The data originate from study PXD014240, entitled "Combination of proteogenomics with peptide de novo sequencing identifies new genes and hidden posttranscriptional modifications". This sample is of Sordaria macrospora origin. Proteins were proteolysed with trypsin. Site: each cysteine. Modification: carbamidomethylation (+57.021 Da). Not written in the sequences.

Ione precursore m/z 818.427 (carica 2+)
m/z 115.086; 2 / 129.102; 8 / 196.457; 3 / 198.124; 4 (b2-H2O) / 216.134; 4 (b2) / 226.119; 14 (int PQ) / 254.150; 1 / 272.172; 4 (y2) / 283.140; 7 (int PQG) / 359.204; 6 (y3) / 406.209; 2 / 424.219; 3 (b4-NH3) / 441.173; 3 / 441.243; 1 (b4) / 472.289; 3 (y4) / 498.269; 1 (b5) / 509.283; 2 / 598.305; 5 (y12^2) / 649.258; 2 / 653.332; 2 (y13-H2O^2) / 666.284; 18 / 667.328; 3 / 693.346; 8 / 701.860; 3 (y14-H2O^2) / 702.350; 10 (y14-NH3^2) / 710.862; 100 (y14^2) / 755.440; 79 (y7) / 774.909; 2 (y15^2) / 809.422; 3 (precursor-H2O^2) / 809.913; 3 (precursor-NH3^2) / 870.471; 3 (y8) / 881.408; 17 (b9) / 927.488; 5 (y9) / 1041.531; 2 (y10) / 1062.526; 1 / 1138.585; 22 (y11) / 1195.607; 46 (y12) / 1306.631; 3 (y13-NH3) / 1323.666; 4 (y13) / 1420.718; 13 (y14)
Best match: SKPQGPNGDPSVLSPR
Reliability: almost certain
Lower-ranked matches: none close
Chemical formula: C69H114N22O24 | Calculated monoisotopic mass: 1634.8376 Da | Intensity explained: 87% | Cleavages seen: 12 of 15 | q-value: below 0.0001 | Taxon: Sordaria macrospora | Specificity: one end was not made by the enzyme | Order taken from the database: P10-V12, P15-R16